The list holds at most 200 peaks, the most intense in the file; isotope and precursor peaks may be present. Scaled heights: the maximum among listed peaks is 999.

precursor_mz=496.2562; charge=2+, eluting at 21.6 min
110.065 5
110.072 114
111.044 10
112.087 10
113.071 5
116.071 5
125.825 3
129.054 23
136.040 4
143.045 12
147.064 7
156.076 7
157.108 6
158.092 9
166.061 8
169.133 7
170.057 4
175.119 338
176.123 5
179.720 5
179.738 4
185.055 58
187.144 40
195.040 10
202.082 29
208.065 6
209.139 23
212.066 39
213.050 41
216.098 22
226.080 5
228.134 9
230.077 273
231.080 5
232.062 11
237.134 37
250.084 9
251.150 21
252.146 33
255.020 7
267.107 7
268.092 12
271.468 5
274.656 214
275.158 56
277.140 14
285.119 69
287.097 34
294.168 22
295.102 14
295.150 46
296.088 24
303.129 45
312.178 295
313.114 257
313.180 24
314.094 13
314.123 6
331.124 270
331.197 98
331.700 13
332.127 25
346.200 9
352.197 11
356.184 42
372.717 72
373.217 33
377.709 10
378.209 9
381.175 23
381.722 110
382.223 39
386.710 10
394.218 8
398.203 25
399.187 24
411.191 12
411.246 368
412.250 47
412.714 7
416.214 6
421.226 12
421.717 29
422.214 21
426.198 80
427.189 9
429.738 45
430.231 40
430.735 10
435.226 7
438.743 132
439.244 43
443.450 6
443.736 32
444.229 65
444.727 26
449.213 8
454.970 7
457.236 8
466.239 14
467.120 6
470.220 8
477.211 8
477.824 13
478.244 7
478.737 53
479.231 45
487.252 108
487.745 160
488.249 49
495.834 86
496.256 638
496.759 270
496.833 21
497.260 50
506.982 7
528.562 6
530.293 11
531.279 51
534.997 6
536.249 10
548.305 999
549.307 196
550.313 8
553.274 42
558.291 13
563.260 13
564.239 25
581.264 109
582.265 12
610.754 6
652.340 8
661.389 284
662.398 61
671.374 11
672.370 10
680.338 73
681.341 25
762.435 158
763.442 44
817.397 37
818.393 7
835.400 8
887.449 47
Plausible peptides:
#1 N(deam)NTIHVHR, confident
Elemental formula: C41H66N16O13; Share of listed intensity explained: 84%; Organism: Homo sapiens
Ions assigned: 548.305 is y4, 496.256 is prec^2, 411.246 is y3, 175.119 is y1, 312.178 is y2, 661.389 is y5, 230.077 is b2, 331.124 is b3, 496.759 is prec^2 isotope, 313.114 is b3-H2O, 274.656 is y4^2, 549.307 is y4 isotope, 487.745 is prec-NH3^2, 762.435 is y6, 438.743 is y7^2, 110.072 is immonium H, 381.722 is y6^2, 581.264 is b5, 487.252 is prec-H2O^2, 331.197 is y5^2, 426.198 is b4-H2O, 680.338 is b6, 372.717 is y6-H2O^2, 662.398 is y5 isotope, 275.158 is y4^2 isotope, 531.279 is y4-NH3, 497.260 is prec^2 2nd isotope, 488.249 is prec-NH3^2 isotope, 412.250 is y3 isotope, 295.150 is y2-NH3, 303.129 is a3, 429.738 is y7-H2O^2, 763.442 is y6 isotope, 439.244 is y7^2 isotope, 553.274 is a5, 213.050 is b2-NH3, 430.231 is y7-NH3^2, 212.066 is b2-H2O, 382.223 is y6^2 isotope, 817.397 is b7, 237.134 is internal-HV, 373.217 is y6-H2O^2 isotope, 202.082 is a2, 332.127 is b3 isotope, 564.239 is b5-NH3, 681.341 is b6 isotope, 313.180 is y2 isotope, 209.139 is internal-HV-CO, 216.098 is internal-NT, 294.168 is y2-H2O, 251.150 is internal-IH, 466.239 is internal-NTIH, 331.700 is y5^2 isotope, 563.260 is b5-H2O, 582.265 is b5 isotope, 352.197 is internal-TIH, 530.293 is y4-H2O, 112.087 is immonium R-NH3, 430.735 is y7-NH3^2 isotope, 158.092 is y1-NH3, 394.218 is y3-NH3, 652.340 is a6, 550.313 is y4 2nd isotope, 157.108 is y1-H2O, 176.123 is y1 isotope, 231.080 is b2 isotope

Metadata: organism=Homo sapiens. These are HCD spectra.